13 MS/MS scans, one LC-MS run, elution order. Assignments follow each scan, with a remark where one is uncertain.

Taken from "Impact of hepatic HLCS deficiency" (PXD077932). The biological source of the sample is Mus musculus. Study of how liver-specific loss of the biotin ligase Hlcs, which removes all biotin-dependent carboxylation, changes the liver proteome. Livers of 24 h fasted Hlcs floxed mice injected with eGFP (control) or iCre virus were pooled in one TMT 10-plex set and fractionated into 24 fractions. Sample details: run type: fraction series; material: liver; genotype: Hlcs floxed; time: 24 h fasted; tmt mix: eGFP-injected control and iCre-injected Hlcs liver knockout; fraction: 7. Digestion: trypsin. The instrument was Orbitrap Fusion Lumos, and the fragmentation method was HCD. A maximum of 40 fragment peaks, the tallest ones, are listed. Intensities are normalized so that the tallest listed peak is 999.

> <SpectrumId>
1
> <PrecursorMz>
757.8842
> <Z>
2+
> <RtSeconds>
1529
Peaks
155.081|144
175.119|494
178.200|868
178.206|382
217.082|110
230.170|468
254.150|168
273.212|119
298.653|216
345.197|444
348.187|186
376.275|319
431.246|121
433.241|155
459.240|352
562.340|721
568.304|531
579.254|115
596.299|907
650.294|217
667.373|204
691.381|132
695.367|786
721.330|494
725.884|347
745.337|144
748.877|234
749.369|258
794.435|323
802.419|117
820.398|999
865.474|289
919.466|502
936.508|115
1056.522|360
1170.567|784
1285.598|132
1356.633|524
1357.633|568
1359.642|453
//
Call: [+229.1629]-DNHVVAAGSMER (very strong)
Bonds covered: 8 of 11
Organism: Mus musculus
Residues the ladder does not order: G8-E11
Identified fragments:
| m/z | ion |
|---|---|
| 175.119 | y1 |
| 230.170 | whole tag |
| 345.197 | b1 |
| 431.246 | a2 |
| 433.241 | b6^2+ |
| 459.240 | b2 |
| 568.304 | a3 |
| 579.254 | y5 |
| 596.299 | b3 |
| 650.294 | y6 |
| 667.373 | a4 |
| 695.367 | b4 |
| 721.330 | y7 |
| 748.877 | precursor-18^2+ |
| 749.369 | precursor-17^2+ |
| 794.435 | b5 |
| 820.398 | y8 |
| 865.474 | b6 |
| 919.466 | y9 |
| 936.508 | b7 |
| 1056.522 | y10 |
| 1170.567 | y11 |

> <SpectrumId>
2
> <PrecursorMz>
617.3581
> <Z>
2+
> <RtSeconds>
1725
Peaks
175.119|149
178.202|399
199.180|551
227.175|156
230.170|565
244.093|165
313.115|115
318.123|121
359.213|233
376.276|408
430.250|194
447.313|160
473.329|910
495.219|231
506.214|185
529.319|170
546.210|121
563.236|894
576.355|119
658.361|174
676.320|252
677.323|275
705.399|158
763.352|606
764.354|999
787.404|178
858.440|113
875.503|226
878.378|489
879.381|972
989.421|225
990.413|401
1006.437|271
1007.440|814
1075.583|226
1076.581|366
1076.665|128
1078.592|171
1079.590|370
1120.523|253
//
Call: [+229.1629]-EAVEEAK[+229.1629] (very strong)
Bonds covered: 6 of 6
Organism: Mus musculus
Residues the ladder does not order: none
Identified fragments:
| m/z | ion |
|---|---|
| 230.170 | whole tag |
| 359.213 | b1 |
| 376.276 | y1 |
| 430.250 | b2 |
| 447.313 | y2 |
| 529.319 | b3 |
| 576.355 | y3 |
| 658.361 | b4 |
| 705.399 | y4 |
| 787.404 | b5 |
| 858.440 | b6 |
| 875.503 | y6 |

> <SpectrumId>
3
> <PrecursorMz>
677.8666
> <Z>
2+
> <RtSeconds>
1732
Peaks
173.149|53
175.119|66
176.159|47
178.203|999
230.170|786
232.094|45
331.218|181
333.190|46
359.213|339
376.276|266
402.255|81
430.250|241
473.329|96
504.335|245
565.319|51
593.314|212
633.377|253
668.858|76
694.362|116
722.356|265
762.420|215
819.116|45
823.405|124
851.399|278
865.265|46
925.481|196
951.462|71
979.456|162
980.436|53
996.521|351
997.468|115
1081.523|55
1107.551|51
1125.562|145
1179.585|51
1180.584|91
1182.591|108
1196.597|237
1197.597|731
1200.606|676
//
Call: [+229.1629]-EAYEEQK[+229.1629] (very strong)
Bonds covered: 6 of 6
Organism: Mus musculus
Residues the ladder does not order: none
Identified fragments:
| m/z | ion |
|---|---|
| 230.170 | whole tag |
| 331.218 | a1 |
| 359.213 | b1 |
| 376.276 | y1 |
| 402.255 | a2 |
| 430.250 | b2 |
| 504.335 | y2 |
| 565.319 | a3 |
| 593.314 | b3 |
| 633.377 | y3 |
| 668.858 | precursor-18^2+ |
| 694.362 | a4 |
| 722.356 | b4 |
| 762.420 | y4 |
| 823.405 | a5 |
| 851.399 | b5 |
| 925.481 | y5 |
| 951.462 | a6 |
| 979.456 | b6 |
| 996.521 | y6 |

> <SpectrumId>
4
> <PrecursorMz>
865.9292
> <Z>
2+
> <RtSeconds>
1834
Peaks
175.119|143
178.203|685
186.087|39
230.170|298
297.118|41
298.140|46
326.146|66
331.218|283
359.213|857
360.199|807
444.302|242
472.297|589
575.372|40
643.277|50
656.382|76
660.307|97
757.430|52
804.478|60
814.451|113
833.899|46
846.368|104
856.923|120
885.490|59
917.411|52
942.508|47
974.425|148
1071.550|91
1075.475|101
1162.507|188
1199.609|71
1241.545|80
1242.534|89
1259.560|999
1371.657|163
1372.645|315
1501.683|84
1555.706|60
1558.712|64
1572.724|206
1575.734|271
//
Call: [+229.1629]-ELPSTGAGEQGDGQR (very strong)
Bonds covered: 12 of 14
Organism: Mus musculus
Residues the ladder does not order: G11-D12, G13-Q14
Identified fragments:
| m/z | ion |
|---|---|
| 175.119 | y1 |
| 186.087 | internal QG |
| 230.170 | whole tag |
| 331.218 | a1 |
| 359.213 | b1 |
| 360.199 | y3 |
| 444.302 | a2 |
| 472.297 | b2 |
| 643.277 | y6-17 |
| 656.382 | b4 |
| 660.307 | y6 |
| 757.430 | b5 |
| 814.451 | b6 |
| 846.368 | y8 |
| 856.923 | precursor-18^2+ |
| 885.490 | b7 |
| 917.411 | y9 |
| 942.508 | b8 |
| 974.425 | y10 |
| 1071.550 | b9 |
| 1075.475 | y11 |
| 1162.507 | y12 |
| 1199.609 | b10 |
| 1241.545 | y13-18 |
| 1242.534 | y13-17 |
| 1259.560 | y13 |
| 1371.657 | b12 |
| 1372.645 | y14 |

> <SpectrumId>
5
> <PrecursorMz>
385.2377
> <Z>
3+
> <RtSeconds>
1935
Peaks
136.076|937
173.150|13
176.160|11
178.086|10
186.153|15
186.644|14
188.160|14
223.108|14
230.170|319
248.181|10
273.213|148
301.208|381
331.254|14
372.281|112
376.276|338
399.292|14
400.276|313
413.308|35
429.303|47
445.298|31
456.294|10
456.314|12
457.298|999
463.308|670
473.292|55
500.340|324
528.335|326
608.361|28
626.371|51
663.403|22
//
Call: [+229.1629]-AVGAYSK[+229.1629] (very strong)
Bonds covered: 6 of 6
Organism: Achromobacter lyticus
Residues the ladder does not order: none
Identified fragments:
| m/z | ion |
|---|---|
| 136.076 | immonium Y |
| 230.170 | whole tag |
| 273.213 | a1 |
| 301.208 | b1 |
| 372.281 | a2 |
| 376.276 | y1 |
| 400.276 | b2 |
| 429.303 | a3 |
| 445.298 | y2-18 |
| 457.298 | b3 |
| 463.308 | y2 |
| 500.340 | a4 |
| 528.335 | b4 |
| 608.361 | y3-18 |
| 626.371 | y3 |

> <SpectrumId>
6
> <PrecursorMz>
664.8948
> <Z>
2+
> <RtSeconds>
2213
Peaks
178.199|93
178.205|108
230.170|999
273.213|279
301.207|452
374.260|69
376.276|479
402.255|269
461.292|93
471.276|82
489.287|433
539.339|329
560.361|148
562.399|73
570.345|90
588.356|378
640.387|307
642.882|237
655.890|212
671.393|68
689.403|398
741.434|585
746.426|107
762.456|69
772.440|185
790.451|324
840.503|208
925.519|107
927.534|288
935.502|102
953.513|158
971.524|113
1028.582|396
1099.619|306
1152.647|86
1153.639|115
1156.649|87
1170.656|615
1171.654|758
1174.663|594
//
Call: [+229.1629]-ATSVTTYK[+229.1629] (very strong)
Bonds covered: 7 of 7
Organism: Mus musculus
Residues the ladder does not order: none
Identified fragments:
| m/z | ion |
|---|---|
| 230.170 | whole tag |
| 273.213 | a1 |
| 301.207 | b1 |
| 374.260 | a2 |
| 376.276 | y1 |
| 402.255 | b2 |
| 461.292 | a3 |
| 471.276 | b3-18 |
| 489.287 | b3 |
| 539.339 | y2 |
| 560.361 | a4 |
| 570.345 | b4-18 |
| 588.356 | b4 |
| 640.387 | y3 |
| 655.890 | precursor-18^2+ |
| 671.393 | b5-18 |
| 689.403 | b5 |
| 741.434 | y4 |
| 762.456 | a6 |
| 772.440 | b6-18 |
| 790.451 | b6 |
| 840.503 | y5 |
| 925.519 | a7 |
| 927.534 | y6 |
| 935.502 | b7-18 |
| 953.513 | b7 |
| 1028.582 | y7 |

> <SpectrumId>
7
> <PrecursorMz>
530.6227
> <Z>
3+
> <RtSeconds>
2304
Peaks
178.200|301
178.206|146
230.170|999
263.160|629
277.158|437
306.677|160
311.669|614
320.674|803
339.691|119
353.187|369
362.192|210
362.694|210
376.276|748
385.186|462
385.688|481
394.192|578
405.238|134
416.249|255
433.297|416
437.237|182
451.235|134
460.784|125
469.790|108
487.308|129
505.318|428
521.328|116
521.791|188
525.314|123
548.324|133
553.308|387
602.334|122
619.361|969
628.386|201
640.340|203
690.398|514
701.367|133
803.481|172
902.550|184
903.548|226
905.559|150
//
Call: [+229.1629]-WHSM[+15.9949]LANEK[+229.1629] (very strong)
Bonds covered: 8 of 8
Organism: Mus musculus
Residues the ladder does not order: none
Identified fragments:
| m/z | ion |
|---|---|
| 230.170 | whole tag |
| 277.158 | b2^2+ |
| 311.669 | b3-18^2+ |
| 320.674 | b3^2+ |
| 376.276 | y1 |
| 385.186 | b4-18^2+ |
| 394.192 | b4^2+ |
| 416.249 | b1 |
| 487.308 | y2-18 |
| 505.318 | y2 |
| 525.314 | a2 |
| 553.308 | b2 |
| 602.334 | y3-17 |
| 619.361 | y3 |
| 640.340 | b3 |
| 690.398 | y4 |
| 803.481 | y5 |

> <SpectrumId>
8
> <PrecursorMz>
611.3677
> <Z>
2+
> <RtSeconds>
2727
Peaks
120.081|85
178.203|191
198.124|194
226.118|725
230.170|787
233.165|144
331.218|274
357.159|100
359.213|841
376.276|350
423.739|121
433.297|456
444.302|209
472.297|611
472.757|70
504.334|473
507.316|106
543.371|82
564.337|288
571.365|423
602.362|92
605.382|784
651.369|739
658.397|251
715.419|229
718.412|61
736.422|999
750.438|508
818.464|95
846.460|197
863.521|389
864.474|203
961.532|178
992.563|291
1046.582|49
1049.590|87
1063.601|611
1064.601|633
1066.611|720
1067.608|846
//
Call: [+229.1629]-EIVSGMK[+229.1629] (very strong)
Bonds covered: 6 of 6
Organism: Mus musculus
Residues the ladder does not order: none
Identified fragments:
| m/z | ion |
|---|---|
| 230.170 | whole tag |
| 331.218 | a1 |
| 359.213 | b1 |
| 376.276 | y1 |
| 444.302 | a2 |
| 472.297 | b2 |
| 507.316 | y2 |
| 543.371 | a3 |
| 564.337 | y3 |
| 571.365 | b3 |
| 602.362 | precursor-18^2+ |
| 651.369 | y4 |
| 658.397 | b4 |
| 715.419 | b5 |
| 750.438 | y5 |
| 818.464 | a6 |
| 846.460 | b6 |
| 863.521 | y6 |

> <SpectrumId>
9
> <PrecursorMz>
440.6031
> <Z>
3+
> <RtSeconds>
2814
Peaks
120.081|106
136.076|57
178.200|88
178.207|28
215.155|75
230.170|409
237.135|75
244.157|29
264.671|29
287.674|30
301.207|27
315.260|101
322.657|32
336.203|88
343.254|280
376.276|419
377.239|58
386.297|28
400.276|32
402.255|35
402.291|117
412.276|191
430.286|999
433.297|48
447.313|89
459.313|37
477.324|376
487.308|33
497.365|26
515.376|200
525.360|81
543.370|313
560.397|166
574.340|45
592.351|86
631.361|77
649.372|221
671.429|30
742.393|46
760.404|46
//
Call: [+229.1629]-LSLQGDTK[+229.1629] (very strong)
Bonds covered: 7 of 7
Organism: Mus musculus
Residues the ladder does not order: none
Identified fragments:
| m/z | ion |
|---|---|
| 230.170 | whole tag |
| 287.674 | y3-18^2+ |
| 315.260 | a1 |
| 343.254 | b1 |
| 376.276 | y1 |
| 402.291 | a2 |
| 412.276 | b2-18 |
| 430.286 | b2 |
| 459.313 | y2-18 |
| 477.324 | y2 |
| 515.376 | a3 |
| 525.360 | b3-18 |
| 543.370 | b3 |
| 574.340 | y3-18 |
| 592.351 | y3 |
| 631.361 | y4-18 |
| 649.372 | y4 |
| 671.429 | b4 |
| 760.404 | y5-17 |

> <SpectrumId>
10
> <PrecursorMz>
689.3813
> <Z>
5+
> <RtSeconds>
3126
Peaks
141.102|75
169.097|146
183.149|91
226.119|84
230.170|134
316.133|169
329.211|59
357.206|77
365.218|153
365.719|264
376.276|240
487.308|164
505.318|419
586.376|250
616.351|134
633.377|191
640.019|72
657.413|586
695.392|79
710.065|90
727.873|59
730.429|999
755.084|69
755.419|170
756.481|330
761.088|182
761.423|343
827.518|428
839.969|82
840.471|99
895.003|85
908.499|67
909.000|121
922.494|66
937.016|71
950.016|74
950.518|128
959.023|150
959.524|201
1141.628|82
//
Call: [+229.1629]-VSAVAVAPTSVHSSVGHTPIATVPAM[+15.9949]PQEK[+229.1629] (strong)
Bonds covered: 12 of 29
Organism: Mus musculus
Residues the ladder does not order: V1-A3, P8-G16, P19-M26
Identified fragments:
| m/z | ion |
|---|---|
| 141.102 | internal AP-28 |
| 169.097 | internal AP |
| 226.119 | internal PQ |
| 230.170 | whole tag |
| 316.133 | internal PAM[+15.9949] |
| 357.206 | y4-17^2+ |
| 365.719 | y4^2+ |
| 376.276 | y1 |
| 487.308 | b3 |
| 505.318 | y2 |
| 586.376 | b4 |
| 616.351 | y3-17 |
| 633.377 | y3 |
| 657.413 | b5 |
| 730.429 | y4 |
| 755.419 | y12-17^2+ |
| 756.481 | b6 |
| 827.518 | b7 |
| 839.969 | b16^2+ |
| 840.471 | b16^2+ M+1 |
| 908.499 | b17^2+ |
| 909.000 | b17^2+ M+1 |
| 950.016 | b18-18^2+ |
| 950.518 | b18-18^2+ M+1 |
| 959.023 | b18^2+ |
| 959.524 | b18^2+ M+1 |

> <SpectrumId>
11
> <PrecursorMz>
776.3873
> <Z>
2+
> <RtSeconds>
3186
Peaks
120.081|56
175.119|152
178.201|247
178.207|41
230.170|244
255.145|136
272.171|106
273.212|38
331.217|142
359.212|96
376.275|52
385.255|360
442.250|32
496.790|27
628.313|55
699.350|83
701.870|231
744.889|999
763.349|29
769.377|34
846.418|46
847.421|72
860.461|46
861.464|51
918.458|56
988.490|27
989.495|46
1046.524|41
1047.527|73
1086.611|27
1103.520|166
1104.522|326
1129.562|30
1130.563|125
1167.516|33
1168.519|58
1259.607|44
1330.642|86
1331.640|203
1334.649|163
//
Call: [+229.1629]-EM[+15.9949]GEAFAADIPR (very strong)
Bonds covered: 8 of 11
Organism: Mus musculus
Residues the ladder does not order: F6-D9
Identified fragments:
| m/z | ion |
|---|---|
| 120.081 | immonium F |
| 175.119 | y1 |
| 230.170 | whole tag |
| 255.145 | y2-17 |
| 272.171 | y2 |
| 331.217 | a1 |
| 359.212 | b1 |
| 385.255 | y3 |
| 442.250 | b2-64 |
| 628.313 | b4-64 |
| 699.350 | b5-64 |
| 763.349 | b5 |
| 846.418 | b6-64 |
| 860.461 | y8 |
| 861.464 | y8 M+1 |
| 988.490 | b8-64 |
| 989.495 | y9 |
| 1046.524 | y10 |
| 1103.520 | b9-64 |
| 1129.562 | y11-64 |
| 1167.516 | b9 |

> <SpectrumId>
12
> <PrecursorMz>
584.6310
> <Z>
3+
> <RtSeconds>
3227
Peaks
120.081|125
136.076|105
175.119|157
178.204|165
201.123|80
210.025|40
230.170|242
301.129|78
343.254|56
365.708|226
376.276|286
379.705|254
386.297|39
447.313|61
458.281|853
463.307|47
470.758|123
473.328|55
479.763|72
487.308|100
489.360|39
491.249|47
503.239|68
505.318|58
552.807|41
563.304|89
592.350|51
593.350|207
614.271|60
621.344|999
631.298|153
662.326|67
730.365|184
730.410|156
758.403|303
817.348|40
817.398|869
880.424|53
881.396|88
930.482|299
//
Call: [+229.1629]-LDYHISVQNM[+15.9949]MR (weak) or [+229.1629]-LDYHISVQNMM[+15.9949]R (weak)
The doubt is over which residue is modified.
Organism: Mus musculus
Identified fragments, taking the likeliest candidate:
| m/z | ion |
|---|---|
| 136.076 | immonium Y |
| 175.119 | y1 |
| 201.123 | internal IS |
| 230.170 | whole tag |
| 301.129 | internal YH |
| 343.254 | b1 |
| 379.705 | b4^2+ |
| 458.281 | b2 |
| 470.758 | b6-18^2+ |
| 479.763 | b6^2+ |
| 503.239 | y4-64 |
| 593.350 | a3 |
| 621.344 | b3 |
| 631.298 | y5-64 |
| 730.365 | y6-64 |
| 730.410 | a4 |
| 758.403 | b4 |
| 817.398 | y7-64 |
| 881.396 | y7 |
| 930.482 | y8-64 |

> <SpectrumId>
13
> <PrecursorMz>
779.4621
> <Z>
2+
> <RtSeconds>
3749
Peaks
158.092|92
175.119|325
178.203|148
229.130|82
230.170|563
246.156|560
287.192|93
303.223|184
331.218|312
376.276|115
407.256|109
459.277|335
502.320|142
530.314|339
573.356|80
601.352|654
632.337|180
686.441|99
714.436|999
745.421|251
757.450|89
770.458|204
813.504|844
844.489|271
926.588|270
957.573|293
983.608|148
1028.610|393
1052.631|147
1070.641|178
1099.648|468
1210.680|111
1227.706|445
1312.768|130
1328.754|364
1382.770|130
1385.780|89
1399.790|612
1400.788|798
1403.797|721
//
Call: [+229.1629]-TQAALVLGSLEAR (very strong)
Bonds covered: 11 of 12
Organism: Mus musculus
Residues the ladder does not order: L10-E11
Identified fragments:
| m/z | ion |
|---|---|
| 158.092 | y1-17 |
| 175.119 | y1 |
| 229.130 | y2-17 |
| 230.170 | whole tag |
| 246.156 | y2 |
| 303.223 | a1 |
| 331.218 | b1 |
| 459.277 | b2 |
| 502.320 | a3 |
| 530.314 | b3 |
| 573.356 | a4 |
| 601.352 | b4 |
| 632.337 | y6 |
| 686.441 | a5 |
| 714.436 | b5 |
| 745.421 | y7 |
| 770.458 | precursor-18^2+ |
| 813.504 | b6 |
| 844.489 | y8 |
| 926.588 | b7 |
| 957.573 | y9 |
| 983.608 | b8 |
| 1028.610 | y10 |
| 1052.631 | b9-18 |
| 1070.641 | b9 |
| 1099.648 | y11 |
| 1210.680 | y12-17 |
| 1227.706 | y12 |
| 1312.768 | b11 |